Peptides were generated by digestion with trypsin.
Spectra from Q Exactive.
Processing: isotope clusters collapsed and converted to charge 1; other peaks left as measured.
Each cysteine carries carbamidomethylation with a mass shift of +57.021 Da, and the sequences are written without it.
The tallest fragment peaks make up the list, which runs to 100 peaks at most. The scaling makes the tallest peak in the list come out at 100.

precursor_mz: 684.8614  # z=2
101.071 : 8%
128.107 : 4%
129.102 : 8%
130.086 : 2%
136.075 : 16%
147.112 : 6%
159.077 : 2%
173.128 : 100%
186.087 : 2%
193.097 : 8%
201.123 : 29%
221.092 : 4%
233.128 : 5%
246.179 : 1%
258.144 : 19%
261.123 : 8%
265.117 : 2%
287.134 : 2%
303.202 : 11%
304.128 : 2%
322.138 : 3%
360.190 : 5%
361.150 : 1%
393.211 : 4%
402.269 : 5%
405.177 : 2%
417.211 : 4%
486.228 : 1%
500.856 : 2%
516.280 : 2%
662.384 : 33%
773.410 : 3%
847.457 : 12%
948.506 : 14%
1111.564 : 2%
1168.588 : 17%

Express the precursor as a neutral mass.
1367.708 Da, calculated as (m/z − 1.00728) × 2.

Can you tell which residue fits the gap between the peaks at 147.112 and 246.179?
The observed gap, 99.067, agrees with the residue mass of valine (V), 99.068.

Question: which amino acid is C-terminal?
The residue is lysine (K).

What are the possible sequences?
#1 TVGYTGQPYVGVK: confident

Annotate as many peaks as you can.
173.128 a(2); 662.384 y(6); 201.123 b(2); 258.144 b(3); 1168.588 y(11); 136.075 imm Y; 948.506 y(9); 847.457 y(8); 303.202 y(3); 101.071 imm Q; 129.102 y(1)-H2O; 193.097 int GY-CO; 261.123 int PY; 147.112 y(1); 360.190 int PYV; 402.269 y(4); 233.128 int PY-CO; 221.092 int GY; 417.211 int PYVG; 773.410 y(7)-NH3; 322.138 int GYT; 516.280 int PYVGV; 304.128 int GYT-H2O; 265.117 int YT; 130.086 y(1)-NH3; 287.134 int TGQ; 1111.564 y(10); 159.077 int TG; 186.087 int GQ; 246.179 y(2)

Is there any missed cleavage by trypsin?
No site was missed.

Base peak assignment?
What appears at m/z 173.128 is a(2), namely the first 2 residues (TV), charge 1+, minus CO.

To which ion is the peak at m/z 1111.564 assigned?
m/z 1111.564 represents y(10), namely the last 10 residues (YTGQPYVGVK), charge 1+.